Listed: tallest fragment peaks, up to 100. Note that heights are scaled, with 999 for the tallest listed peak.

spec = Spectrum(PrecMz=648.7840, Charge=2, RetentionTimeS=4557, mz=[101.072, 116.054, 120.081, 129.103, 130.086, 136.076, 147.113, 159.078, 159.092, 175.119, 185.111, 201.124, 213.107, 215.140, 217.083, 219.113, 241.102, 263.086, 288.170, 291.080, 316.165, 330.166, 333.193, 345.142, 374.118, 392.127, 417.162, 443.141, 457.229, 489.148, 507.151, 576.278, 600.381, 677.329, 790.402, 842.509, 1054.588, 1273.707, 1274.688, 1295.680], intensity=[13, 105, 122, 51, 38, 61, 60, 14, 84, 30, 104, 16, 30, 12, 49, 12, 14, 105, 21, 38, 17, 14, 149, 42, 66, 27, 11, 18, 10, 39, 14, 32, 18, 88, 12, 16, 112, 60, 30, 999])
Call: C(pyrocam)FTDLTGADWK (75%); or another sequence or form (25%)
Neutral mass: 1295.553 Da
What each peak is: imm(F) at 120.081, y1-H2O at 129.103, y1-NH3 at 130.086, y1 at 147.113, imm(W) at 159.092, a2 at 263.086, b2 at 291.080, y2-NH3 at 316.165, y6-H2O 2+ at 330.166, y2 at 333.193, int. TGAD at 345.142, b3-H2O at 374.118, b3 at 392.127, b4-H2O at 489.148, b4 at 507.151, y5 at 576.278, y6 at 677.329, y7 at 790.402

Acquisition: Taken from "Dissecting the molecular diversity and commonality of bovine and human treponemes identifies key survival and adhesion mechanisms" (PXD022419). Recorded for this sample: material: cell pellet. The protease used was trypsin. Instrument | Q Exactive.